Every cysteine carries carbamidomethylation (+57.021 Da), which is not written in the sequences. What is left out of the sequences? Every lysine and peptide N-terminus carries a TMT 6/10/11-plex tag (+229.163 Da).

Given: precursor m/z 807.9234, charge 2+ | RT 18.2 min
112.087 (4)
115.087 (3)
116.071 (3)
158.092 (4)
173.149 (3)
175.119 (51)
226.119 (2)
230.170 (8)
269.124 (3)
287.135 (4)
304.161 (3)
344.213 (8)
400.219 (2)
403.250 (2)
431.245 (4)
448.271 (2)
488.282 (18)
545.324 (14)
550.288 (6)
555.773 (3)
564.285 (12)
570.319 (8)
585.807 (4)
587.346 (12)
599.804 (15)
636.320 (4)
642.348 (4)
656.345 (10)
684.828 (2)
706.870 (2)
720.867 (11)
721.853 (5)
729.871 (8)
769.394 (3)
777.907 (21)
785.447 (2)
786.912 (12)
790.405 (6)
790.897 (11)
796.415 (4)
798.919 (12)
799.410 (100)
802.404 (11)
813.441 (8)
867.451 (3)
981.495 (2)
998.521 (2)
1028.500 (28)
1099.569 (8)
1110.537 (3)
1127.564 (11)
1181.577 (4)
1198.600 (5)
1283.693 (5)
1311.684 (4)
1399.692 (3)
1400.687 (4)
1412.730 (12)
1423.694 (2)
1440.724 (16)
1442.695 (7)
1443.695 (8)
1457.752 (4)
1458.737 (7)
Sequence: NSRPEANEALER
ID confidence: 99%
Mods: only the fixed ones | Elemental formula: C63[13C]4H112N21[15N]O24 | Bonds covered: 9 of 11 | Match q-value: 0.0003 | Organism: Rattus norvegicus | Precursor neutral mass: 1613.832 Da | Order not fixed by the main ion series: P4-E5, A6-N7
Ions assigned:
112.087 (4) [Imm-R-NH3]
115.087 (3) [unknown]
116.071 (3) [unknown]
158.092 (4) [y1-NH3]
173.149 (3) [unknown]
175.119 (51) [y1]
226.119 (2) [unknown]
230.170 (8) [intact tag]
269.124 (3) [unknown]
287.135 (4) [y2-NH3]
304.161 (3) [y2]
344.213 (8) [b1]
400.219 (2) [y3-NH3]
403.250 (2) [a2]
431.245 (4) [b2]
448.271 (2) [unknown]
488.282 (18) [y4]
545.324 (14) [unknown]
550.288 (6) [unknown]
555.773 (3) [b8-NH3 2+]
564.285 (12) [b8 2+]
570.319 (8) [b3-NH3]
585.807 (4) [unknown]
587.346 (12) [b3]
599.804 (15) [b9 2+]
636.320 (4) [y11 2+]
642.348 (4) [unknown]
656.345 (10) [b10 2+]
684.828 (2) [unknown]
706.870 (2) [unknown]
720.867 (11) [b11 2+]
721.853 (5) [unknown]
729.871 (8) [unknown]
769.394 (3) [unknown]
777.907 (21) [unknown]
785.447 (2) [a5]
786.912 (12) [unknown]
790.405 (6) [unknown]
790.897 (11) [unknown]
796.415 (4) [b5-NH3]
798.919 (12) [parent-H2O 2+]
799.410 (100) [parent-NH3 2+]
802.404 (11) [y7]
813.441 (8) [b5]
867.451 (3) [b6-NH3]
981.495 (2) [b7-NH3]
998.521 (2) [b7]
1028.500 (28) [y9]
1099.569 (8) [a8]
1110.537 (3) [b8-NH3]
1127.564 (11) [b8]
1181.577 (4) [b9-NH3]
1198.600 (5) [b9]
1283.693 (5) [a10]
1311.684 (4) [b10]
1399.692 (3) [unknown]
1400.687 (4) [unknown]
1412.730 (12) [a11]
1423.694 (2) [b11-NH3]
1440.724 (16) [b11]
1442.695 (7) [unknown]
1443.695 (8) [unknown]
1457.752 (4) [unknown]
1458.737 (7) [unknown]

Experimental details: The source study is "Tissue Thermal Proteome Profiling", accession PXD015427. The biological source of the sample is Rattus norvegicus. The digestion used trypsin. The fragmentation method was HCD, and the measurements were made on Q Exactive.